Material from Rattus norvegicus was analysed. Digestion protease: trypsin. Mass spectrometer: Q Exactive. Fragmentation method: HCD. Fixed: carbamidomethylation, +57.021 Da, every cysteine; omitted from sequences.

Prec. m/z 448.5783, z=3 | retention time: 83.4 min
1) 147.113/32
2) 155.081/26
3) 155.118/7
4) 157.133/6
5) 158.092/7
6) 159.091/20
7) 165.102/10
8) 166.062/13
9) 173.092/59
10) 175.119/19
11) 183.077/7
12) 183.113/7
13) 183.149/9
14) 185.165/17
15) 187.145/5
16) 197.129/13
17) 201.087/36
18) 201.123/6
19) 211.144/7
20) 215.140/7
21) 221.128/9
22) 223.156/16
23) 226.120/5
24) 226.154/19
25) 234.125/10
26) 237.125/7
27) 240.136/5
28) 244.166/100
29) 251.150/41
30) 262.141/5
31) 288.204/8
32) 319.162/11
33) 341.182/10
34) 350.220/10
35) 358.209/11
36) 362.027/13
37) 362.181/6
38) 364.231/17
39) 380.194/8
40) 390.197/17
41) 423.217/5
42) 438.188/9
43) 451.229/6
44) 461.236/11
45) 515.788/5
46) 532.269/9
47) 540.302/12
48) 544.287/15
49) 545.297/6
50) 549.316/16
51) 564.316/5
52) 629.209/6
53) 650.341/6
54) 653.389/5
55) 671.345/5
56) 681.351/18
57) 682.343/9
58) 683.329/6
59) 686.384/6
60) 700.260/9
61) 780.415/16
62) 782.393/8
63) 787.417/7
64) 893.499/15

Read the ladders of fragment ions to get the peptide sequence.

The 3+ precursor ion, m/z 448.5783, has neutral mass 1342.713 Da.

y ladder (C-terminus first), start = water + proton (19.018):
y1 147.113: +128.095 = K
y2 244.166: +97.053 = P
y3 358.209: +114.043 = N
y4 544.287: +186.078 = W
y5 681.351: +137.064 = H
y6 780.415: +99.064 = V
y7 893.499: +113.084 = L/I
Step from the final y ion to the whole peptide (MH+): 450.22 = a gap, not read here

In the b series, reading runs from the N-terminus and begins at a proton (1.007):
b2 201.087: +200.080 = a gap, perhaps A + E
b4 451.229: +250.142 = a gap, perhaps H + L/I
b5 564.316: +113.087 = L/I

These singly charged ions give only part of the sequence: [200.080][250.142]LVHWNPK. Each L may be isoleucine.

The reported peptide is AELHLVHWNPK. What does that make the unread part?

The gap of 200.080 is AE, calculated 200.080.
The gap of 250.142 is LH, calculated 250.143.
Its calculated mass is 1342.715 Da, and the precursor gives 1342.713.

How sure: 0.99
Fragment ions: y1 147.113, immonium W 159.091, a2 173.092, b2-H2O 183.077, b2 201.087, LH-CO internal 223.156, b4++ 226.120, y2-H2O 226.154, y2 244.166, LH internal 251.150, y5++ 341.182, HLV internal 350.220, y3 358.209, ELH-H2O internal 362.181, LHL internal 364.231, ELH internal 380.194, VHW internal 423.217, HWN internal 438.188, b4 451.229, y8++ 515.788, y4 544.287, b5 564.316, y5 681.351, y6 780.415, y7 893.499